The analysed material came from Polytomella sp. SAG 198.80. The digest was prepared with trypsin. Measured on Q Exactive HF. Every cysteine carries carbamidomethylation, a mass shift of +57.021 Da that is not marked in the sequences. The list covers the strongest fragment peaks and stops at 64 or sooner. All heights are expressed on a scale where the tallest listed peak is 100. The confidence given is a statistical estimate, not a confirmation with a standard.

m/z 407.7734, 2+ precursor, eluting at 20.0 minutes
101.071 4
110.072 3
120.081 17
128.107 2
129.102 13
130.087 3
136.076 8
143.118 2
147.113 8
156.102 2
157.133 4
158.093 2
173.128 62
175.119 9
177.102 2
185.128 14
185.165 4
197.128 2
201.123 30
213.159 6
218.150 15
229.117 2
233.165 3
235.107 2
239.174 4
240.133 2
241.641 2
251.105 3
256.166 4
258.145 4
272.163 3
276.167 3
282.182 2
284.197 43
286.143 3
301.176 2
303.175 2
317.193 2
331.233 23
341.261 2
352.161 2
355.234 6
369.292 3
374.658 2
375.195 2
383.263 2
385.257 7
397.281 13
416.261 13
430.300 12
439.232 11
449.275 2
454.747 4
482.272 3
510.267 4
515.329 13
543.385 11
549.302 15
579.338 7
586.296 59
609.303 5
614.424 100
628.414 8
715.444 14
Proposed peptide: TVALVIAK, probability 0.99
Mods: none
Molecular formula: C38H71N9O10
Error: -0.2 ppm
Matched intensity: 57%
Cleavages seen: 6 of 7
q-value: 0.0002
Protein: Importin N-terminal domain-containing protein (PPAR00522_LOCUS17982, A0A7S0VBW1)
Residues: 117-124
Neutral mass: 813.532 Da
Identified fragments:
y1-H2O+ 129.102
y1-NH3+ 130.087
y1+ 147.113
int(AL-CO) 157.133
a2+ 173.128
int(AL) 185.128
int(LV-CO) 185.165
b2+ 201.123
int(LV) 213.159
y2+ 218.150
b3+ 272.163
int(VAL) 284.197
y3+ 331.233
int(VALV) 383.263
int(ALVI) 397.281
y4+ 430.300
y5+ 543.385
y6+ 614.424